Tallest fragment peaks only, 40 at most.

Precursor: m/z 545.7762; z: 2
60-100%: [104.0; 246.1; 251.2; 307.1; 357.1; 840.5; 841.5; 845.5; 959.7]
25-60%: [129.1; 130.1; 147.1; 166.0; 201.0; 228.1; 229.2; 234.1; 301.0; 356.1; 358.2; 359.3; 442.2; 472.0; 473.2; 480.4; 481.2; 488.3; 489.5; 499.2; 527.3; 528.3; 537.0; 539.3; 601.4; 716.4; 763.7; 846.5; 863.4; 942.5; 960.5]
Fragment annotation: 147.1 y1, 359.3 y3, 488.3 y4, 601.4 y5, 301.0 y5++, 716.4 y6, 845.5 y7, 959.7 y8, 480.4 y8++, 246.1 b2, 228.1 b2-H2O, 357.1 b3-H2O, 472.0 b4-H2O or y8-NH3++, 537.0 precursor-H2O++, 846.5 y7 13C
Ranked matches:
1) MNEDIEIVK (confidence 99%)
PTMs: none
Elemental formula: C46H79N11O17S
Monoisotopic mass: 1089.5376 Da
Precursor mass error: +0.2 ppm
Matched intensity: 40%
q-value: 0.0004
Source protein: UvrABC system protein A (Ccel_3265, B8I0Z8)
Residues: 1-9
Observed mass: 1089.538 Da

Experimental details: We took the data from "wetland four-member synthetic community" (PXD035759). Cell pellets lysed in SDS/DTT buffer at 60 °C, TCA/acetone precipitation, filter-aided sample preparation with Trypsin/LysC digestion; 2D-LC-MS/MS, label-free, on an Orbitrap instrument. Sample details: organism: Ruminiclostridium cellulolyticum + Desulfovibrio vulgaris + Methanospirillum hungatei + Methanosaeta concilii; strain: H10 + Hildenborough + JF-1 + GP6; material: cells (quad-culture cell pellet); medium: modified VM medium with 10 g/L cellulose. Digest: trypsin. The instrument was LTQ Orbitrap Elite, and the fragmentation method was HCD. Fragment m/z values are accurate only to about 0.5.